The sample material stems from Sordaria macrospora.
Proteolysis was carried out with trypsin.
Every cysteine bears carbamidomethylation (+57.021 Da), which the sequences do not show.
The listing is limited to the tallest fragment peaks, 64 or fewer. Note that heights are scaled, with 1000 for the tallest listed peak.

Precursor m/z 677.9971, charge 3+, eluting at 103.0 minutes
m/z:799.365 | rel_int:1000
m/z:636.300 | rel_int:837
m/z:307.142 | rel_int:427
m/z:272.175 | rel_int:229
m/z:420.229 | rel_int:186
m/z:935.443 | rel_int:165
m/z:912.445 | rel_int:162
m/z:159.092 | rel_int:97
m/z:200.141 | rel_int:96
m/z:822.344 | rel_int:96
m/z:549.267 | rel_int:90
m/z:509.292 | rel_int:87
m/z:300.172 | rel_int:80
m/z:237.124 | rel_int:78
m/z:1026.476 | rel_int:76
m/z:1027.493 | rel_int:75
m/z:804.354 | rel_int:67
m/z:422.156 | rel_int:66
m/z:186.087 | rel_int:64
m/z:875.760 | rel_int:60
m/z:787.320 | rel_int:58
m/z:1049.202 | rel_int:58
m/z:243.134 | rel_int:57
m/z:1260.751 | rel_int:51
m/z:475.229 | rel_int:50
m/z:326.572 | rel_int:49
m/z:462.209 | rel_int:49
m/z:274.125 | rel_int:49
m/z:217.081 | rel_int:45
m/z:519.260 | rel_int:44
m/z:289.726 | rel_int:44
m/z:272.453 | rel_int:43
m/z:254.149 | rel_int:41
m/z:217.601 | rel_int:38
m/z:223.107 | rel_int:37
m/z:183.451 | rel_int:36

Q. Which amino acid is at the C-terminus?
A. K (lysine).

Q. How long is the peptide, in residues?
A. Number of residues: 16.

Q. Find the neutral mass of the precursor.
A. Neutral mass = 3 × (m/z − 1.00728) = 2030.969 Da.

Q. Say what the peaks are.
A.
m/z 799.37: y6
m/z 636.30: y5
m/z 307.14: y2
m/z 272.18: a2
m/z 420.23: y3
m/z 935.44: b7
m/z 912.45: y7
m/z 159.09: immonium W
m/z 549.27: y4
m/z 300.17: b2
m/z 1026.48: y8
m/z 804.35: b6-18
m/z 422.16: internal-YEE
m/z 186.09: internal-AN
m/z 243.13: internal-EL
m/z 217.08: internal-SE

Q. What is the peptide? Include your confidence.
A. {"WLTYEELANLYSELCK": "99%"}